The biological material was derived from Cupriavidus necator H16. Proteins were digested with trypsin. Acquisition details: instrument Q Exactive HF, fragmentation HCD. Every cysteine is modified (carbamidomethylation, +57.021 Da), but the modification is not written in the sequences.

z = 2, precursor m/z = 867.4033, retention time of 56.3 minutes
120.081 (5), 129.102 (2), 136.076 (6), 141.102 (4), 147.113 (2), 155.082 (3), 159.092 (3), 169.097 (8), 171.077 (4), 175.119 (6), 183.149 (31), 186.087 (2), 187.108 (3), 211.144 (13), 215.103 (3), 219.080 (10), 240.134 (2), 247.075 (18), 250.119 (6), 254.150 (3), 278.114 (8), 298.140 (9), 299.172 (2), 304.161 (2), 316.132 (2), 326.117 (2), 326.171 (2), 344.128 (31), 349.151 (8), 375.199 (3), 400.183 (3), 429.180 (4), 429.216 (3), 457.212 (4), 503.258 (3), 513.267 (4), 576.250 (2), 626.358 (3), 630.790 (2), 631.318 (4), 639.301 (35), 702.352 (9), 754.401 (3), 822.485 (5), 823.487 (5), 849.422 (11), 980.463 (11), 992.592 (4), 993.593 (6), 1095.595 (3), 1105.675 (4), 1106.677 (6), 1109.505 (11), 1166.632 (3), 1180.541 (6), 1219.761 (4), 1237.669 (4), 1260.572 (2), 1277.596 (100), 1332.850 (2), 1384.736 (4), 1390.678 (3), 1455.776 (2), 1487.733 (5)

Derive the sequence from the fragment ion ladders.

Precursor record: m/z 867.4033 | charge 2+ | neutral mass 1732.792 Da.

y series from the C-terminal end, starting value H2O + H+ (19.018):
y1 175.119: +156.101 = R
y2 304.161: +129.042 = E
y3 375.199: +71.038 = A
y4 503.258: +128.059 = Q
y5 631.318: +128.060 = Q
y6 702.352: +71.034 = A
y7 849.422: +147.070 = F
y8 980.463: +131.041 = M
y9 1109.505: +129.042 = E
y10 1180.541: +71.036 = A
y11 1277.596: +97.055 = P
y12 1390.678: +113.082 = L/I
y13 1487.733: +97.055 = P
Remaining mass between the last y ion and MH+: 246.07 = a gap that could be D + M

b series | from N-terminus | start H+ (1.007):
b2 247.075: +246.068 = a gap that could be D + M
b3 344.128: +97.053 = P
b4 457.212: +113.084 = L/I

Reading, N- to C-terminus: [gap 246.068]PLPAEMFAQQAER (unresolved stretches are given as masses). Mass does not tell L from I, so L stands for either.

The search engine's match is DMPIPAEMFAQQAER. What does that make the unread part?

246.068 = DM (calculated 246.067)
The whole peptide comes to 1732.791 Da, against 1732.792 measured.

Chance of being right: 0.99
Assigned peaks: imm F at 120.081; int PA-28 at 141.102; int PA at 169.097; y1 at 175.119; int PI-28 at 183.149; int PI at 211.144; a2 at 219.080; b2 at 247.075; int PAE at 298.140; y2 at 304.161; a3 at 316.132; b3-18 at 326.117; b3 at 344.128; y3 at 375.199; int PAEM at 429.180; a4 at 429.216; b4 at 457.212; y4 at 503.258; int PAEMF at 576.250; y11-17^2 at 630.790; y5 at 631.318; y11^2 at 639.301; y6 at 702.352; y7 at 849.422; y8 at 980.463; y9 at 1109.505; y10 at 1180.541; y11-17 at 1260.572; y11 at 1277.596; y12 at 1390.678; y13 at 1487.733